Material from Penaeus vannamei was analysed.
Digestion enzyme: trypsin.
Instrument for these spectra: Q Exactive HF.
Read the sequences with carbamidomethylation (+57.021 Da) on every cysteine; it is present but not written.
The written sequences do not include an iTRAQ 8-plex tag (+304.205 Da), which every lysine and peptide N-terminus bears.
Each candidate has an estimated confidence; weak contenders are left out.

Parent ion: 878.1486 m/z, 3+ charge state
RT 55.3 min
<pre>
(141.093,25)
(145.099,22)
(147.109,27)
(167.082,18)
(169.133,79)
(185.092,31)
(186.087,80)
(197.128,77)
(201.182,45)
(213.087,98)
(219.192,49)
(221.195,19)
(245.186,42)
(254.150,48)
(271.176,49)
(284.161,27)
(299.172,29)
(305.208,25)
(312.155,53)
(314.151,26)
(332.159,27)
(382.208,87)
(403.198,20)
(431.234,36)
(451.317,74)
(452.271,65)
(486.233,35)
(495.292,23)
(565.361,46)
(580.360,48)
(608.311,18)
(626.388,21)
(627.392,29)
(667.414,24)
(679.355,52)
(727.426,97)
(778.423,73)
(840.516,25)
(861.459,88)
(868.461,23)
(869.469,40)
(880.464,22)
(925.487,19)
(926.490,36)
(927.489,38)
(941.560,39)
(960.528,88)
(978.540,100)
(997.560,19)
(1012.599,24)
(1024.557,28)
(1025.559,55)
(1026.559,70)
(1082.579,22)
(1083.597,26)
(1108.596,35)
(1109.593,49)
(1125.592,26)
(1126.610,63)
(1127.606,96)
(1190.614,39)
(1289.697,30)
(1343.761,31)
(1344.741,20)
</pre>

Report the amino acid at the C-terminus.
It is lysine (K).

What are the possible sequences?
{"SESAVTVPDVPSFATLFEK": 0.99}

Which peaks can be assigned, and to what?
mz,ion
451.317,y1
580.360,y2
727.426,y3
840.516,y4
941.560,y5
1012.599,y6
1343.761,y9
608.311,b3
679.355,b4
778.423,b5
978.540,b7
1190.614,b9
1289.697,b10
861.459,b6-H2O
960.528,b7-H2O
284.161,internal VPS
312.155,internal VPD
314.151,internal PSF-H2O
332.159,internal PSF
403.198,internal PSFA

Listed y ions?
y1, y2, y3, y4, y5, y6 and y9.

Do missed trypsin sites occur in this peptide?
No.

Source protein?
Hemocyanin subunit L1 (A0A059TGC6), residues 547 to 565 (not unique: other genes encoding it, 3).